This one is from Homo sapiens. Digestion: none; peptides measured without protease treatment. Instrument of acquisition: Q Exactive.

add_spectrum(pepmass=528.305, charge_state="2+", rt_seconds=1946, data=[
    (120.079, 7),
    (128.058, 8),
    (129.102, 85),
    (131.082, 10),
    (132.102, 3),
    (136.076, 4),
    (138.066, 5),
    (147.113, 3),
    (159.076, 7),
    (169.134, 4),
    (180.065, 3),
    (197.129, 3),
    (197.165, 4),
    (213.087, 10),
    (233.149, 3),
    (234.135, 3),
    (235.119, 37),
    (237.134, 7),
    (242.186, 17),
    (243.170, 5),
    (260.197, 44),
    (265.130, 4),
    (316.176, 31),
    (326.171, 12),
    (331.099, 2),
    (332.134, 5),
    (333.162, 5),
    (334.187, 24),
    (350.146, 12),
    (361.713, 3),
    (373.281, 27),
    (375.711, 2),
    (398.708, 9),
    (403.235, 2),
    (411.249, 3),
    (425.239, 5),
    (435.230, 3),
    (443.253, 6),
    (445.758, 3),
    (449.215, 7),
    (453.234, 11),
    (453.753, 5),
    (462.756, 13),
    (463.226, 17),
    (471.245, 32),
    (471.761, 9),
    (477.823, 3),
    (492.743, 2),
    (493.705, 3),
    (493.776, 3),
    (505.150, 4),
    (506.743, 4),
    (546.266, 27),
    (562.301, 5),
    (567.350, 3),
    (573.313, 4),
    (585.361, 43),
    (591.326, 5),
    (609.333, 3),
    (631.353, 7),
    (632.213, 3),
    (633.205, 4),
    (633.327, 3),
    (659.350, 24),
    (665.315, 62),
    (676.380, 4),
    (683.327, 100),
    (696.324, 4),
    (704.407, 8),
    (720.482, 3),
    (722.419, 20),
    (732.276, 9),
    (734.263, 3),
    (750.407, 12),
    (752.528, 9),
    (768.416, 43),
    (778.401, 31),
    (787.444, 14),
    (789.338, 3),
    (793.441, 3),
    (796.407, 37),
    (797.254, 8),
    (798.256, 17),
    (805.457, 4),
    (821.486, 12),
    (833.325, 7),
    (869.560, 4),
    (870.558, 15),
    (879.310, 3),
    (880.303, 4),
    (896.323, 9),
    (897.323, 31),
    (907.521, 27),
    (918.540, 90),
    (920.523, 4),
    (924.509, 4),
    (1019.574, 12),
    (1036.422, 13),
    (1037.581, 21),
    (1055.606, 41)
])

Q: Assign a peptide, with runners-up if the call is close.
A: {"HPVHPDIKL": "confident, 99%"}

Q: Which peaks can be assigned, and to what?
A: y_1 +L at 132.102, y_2 +K at 260.197, y_3 +I at 373.281, y_5 +PD at 585.361, y_6 +H at 722.419, y_6²⁺ at 361.713, y_7 +V at 821.486, y_7²⁺ at 411.249, y_8 +P at 918.540, b_2 +HP at 235.119, b_3 +V at 334.187, b_4 +H at 471.245, b_6 +PD at 683.327, b_7 +I at 796.407, b_7²⁺ at 398.708, b_8 +K at 924.509, b_8²⁺ at 462.756, y_2-H2O at 242.186, y_2-NH3 at 243.170, y_5-H2O at 567.350, y_6-H2O at 704.407, b_3-H2O at 316.176, b_4-H2O at 453.234, b_6-H2O at 665.315, b_6-H2O²⁺ at 333.162, b_7-H2O at 778.401, b_8-H2O²⁺ at 453.753, a_4 at 443.253, a_7 at 768.416, internal PV-CO at 169.134, internal PV at 197.129, internal PD at 213.087, internal VH at 237.134, internal PDI at 326.171, internal HPD at 350.146, internal VHPD at 449.215, internal HPDI at 463.226, internal PVHPD at 546.266, internal PVHPDI at 659.350

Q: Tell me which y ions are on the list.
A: y1, y2, y3, y5, y6, y7 and y8.

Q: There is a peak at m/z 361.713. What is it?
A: At m/z 361.713: y_6²⁺, corresponding to the last 6 residues (HPDIKL), charge 2+.

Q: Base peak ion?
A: Ion b_6 is the peak at m/z 683.327: the first 6 residues (HPVHPD), charge 1+.